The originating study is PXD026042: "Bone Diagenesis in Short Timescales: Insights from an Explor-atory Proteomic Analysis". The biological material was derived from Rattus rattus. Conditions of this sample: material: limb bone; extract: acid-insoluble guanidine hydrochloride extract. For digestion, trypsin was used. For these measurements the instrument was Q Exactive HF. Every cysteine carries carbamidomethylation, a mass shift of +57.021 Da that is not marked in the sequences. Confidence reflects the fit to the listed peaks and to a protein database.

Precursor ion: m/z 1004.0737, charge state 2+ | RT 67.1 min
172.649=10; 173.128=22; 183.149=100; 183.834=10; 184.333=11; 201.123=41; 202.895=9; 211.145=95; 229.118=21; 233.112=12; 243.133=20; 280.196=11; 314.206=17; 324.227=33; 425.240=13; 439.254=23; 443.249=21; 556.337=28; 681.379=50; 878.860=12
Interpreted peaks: 233.112: y2, 201.123: b2, 314.206: b3, 443.249: b4, 556.337: b5, 425.240: b4-H2O, 173.128: a2, 324.227: int(PII), 439.254: int(PIID)
Rank 1: TVIEINTPKIDQVPIIDV
Certainty: 0.90
Matched intensity: 37%
Bonds covered: 5 of 17
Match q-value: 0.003
Precursor neutral mass: 2006.133 Da
Stretches of unproven order: T1-V2, N6-I16, D17-V18